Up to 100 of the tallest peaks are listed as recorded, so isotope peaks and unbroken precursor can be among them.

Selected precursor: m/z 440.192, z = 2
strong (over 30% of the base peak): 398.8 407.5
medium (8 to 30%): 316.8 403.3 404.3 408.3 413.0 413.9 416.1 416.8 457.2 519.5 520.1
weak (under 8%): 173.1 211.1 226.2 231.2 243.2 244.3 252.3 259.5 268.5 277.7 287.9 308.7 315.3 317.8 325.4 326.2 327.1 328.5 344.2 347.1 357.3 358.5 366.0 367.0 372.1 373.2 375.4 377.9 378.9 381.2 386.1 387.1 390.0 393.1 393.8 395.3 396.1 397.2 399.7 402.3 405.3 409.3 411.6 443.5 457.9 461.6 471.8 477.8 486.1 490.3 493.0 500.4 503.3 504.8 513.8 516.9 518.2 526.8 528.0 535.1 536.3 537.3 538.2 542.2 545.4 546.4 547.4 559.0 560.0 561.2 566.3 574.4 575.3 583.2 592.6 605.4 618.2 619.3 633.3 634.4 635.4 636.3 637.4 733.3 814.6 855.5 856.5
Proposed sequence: EDDIEMK (confidence 80%)
Observed mass: 878.369 Da
Marked peaks:
407.5	y3
520.1	y4

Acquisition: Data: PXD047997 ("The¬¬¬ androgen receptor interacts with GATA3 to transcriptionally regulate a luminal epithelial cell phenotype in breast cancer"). In terms of species, the sample is from Homo sapiens. Sample details: material: breast cancer cell line chromatin; extract: chromatin immunoprecipitation (RIME). Proteolysis was carried out with trypsin. How were the spectra acquired? On LTQ Orbitrap Velos, using CID. Expect fragment mass errors of up to 0.5 m/z.